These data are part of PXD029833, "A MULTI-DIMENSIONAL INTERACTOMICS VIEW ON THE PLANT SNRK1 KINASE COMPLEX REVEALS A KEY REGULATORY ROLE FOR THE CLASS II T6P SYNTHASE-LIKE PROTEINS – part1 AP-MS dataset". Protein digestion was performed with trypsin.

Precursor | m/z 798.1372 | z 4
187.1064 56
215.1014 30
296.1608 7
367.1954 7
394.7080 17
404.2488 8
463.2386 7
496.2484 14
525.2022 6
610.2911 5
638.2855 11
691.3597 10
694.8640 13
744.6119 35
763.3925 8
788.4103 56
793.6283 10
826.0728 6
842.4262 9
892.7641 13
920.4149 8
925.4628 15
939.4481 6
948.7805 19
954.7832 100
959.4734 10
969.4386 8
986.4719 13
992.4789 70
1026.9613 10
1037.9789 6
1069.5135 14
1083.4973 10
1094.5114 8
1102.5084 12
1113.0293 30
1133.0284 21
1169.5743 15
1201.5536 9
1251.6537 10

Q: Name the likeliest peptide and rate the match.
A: DVIGESNHLSGYSFSAHHNIVHPSAELGSK (99%)

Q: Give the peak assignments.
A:
a2	187.1064
b2	215.1014
b4-H2O	367.1954
y8++	394.7080
y4	404.2488
y9++	463.2386
y7	691.3597
y13++	694.8640
y28++++	744.6119
y14++	763.3925
y8	788.4103
precursor-H2O++++	793.6283
y16++	842.4262
y25+++	892.7641
y9	925.4628
y27+++	954.7832
y18++	959.4734
y28+++	992.4789
b19++	1026.9613
y20++	1069.5135
b20++	1083.4973
y21++	1113.0293
b21++	1133.0284
y22++	1169.5743
b22++	1201.5536
y12	1251.6537